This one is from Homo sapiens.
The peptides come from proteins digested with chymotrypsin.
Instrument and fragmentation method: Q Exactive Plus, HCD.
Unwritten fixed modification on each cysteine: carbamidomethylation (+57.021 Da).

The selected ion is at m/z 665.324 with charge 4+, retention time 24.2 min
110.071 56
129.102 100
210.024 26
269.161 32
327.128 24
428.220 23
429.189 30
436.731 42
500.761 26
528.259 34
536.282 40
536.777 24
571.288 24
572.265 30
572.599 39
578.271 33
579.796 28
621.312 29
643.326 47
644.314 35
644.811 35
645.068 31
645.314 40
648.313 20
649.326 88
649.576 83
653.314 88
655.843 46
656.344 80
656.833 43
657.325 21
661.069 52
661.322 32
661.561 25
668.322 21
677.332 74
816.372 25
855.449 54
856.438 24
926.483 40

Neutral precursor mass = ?
2657.267 Da; that is (m/z − 1.00728) times 4.

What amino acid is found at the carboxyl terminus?
Leucine or isoleucine, L/I.

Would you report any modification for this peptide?
Yes, modified as follows: oxidation on M11.

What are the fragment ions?
110.071 is imm. H | 129.102 is b2^2 | 269.161 is y2 | 327.128 is int(PDN) | 428.220 is y7^2 | 429.189 is y3 | 436.731 is b7^2 | 500.761 is b8^2 | 528.259 is y4 | 536.282 is b9^2 | 571.288 is y10^2 | 578.271 is b15^3 | 579.796 is b10^2 | 644.314 is b11-H2O^2 | 644.811 is b11-NH3^2 | 645.314 is b11-NH3^2 M+1 | 649.326 is precursor-CH4SO^4 | 649.576 is precursor-CH4SO^4 M+1 | 653.314 is b11^2 | 656.344 is y5 | 661.069 is precursor-NH3^4 | 661.322 is precursor-NH3^4 M+1 | 668.322 is b18^3 | 677.332 is y12^2 | 816.372 is b14^2 | 855.449 is y7 | 926.483 is y8

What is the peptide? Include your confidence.
- KKERNTDQASM[Oxidation]PDNTAAQKVCHL (99%)

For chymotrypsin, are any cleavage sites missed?
There are none.